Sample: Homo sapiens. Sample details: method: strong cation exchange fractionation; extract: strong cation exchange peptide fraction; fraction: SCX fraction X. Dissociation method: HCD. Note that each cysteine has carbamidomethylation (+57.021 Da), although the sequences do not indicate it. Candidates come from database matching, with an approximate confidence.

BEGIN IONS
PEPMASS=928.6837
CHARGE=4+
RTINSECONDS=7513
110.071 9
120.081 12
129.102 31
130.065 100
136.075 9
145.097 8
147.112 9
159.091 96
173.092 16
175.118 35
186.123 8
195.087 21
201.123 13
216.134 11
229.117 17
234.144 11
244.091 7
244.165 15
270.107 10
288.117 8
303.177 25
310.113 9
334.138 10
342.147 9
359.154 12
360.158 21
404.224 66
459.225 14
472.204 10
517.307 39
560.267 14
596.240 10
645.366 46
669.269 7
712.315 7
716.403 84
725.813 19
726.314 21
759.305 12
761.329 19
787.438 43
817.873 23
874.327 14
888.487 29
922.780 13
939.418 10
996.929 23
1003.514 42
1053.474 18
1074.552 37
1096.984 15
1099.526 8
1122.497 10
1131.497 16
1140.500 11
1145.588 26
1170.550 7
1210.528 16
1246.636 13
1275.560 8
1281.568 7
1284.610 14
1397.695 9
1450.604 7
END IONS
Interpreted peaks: imm H 110.071 | imm Y 136.075 | internal TA-CO 145.097 | imm W 159.091 | internal TA 173.092 | y1 175.118 | internal GK 186.123 | b2 195.087 | internal LS 201.123 | internal DL 229.117 | internal DQ 244.091 | internal ADT-H2O 270.107 | internal ADT 288.117 | y2 303.177 | b3 310.113 | internal TAAD 359.154 | y3 404.224 | internal LNED 472.204 | y4 517.307 | b6 596.240 | y5 645.366 | b12++ 669.269 | y6 716.403 | b13++ 725.813 | b13++ 13C 726.314 | b7 759.305 | b14++ 761.329 | y7 787.438 | b15++ 817.873 | b8 874.327 | y8 888.487 | b17++ 939.418 | b18++ 996.929 | y9 1003.514 | b19++ 1053.474 | y10 1074.552 | b20++ 1096.984 | b21-H2O++ 1131.497 | b21++ 1140.500 | y11 1145.588 | y12 1246.636 | b23-NH3++ 1275.560
Candidate sequences:
#1 GHDQSAYDGKDYIALNEDLSSWTAADTAAQITQR	0.99
Monoisotopic mass: 3710.7085 Da
Bonds covered: 26 of 33
Order not shown by the fragments: G1-H2, Q4-A6, G9-Y12, N16-E17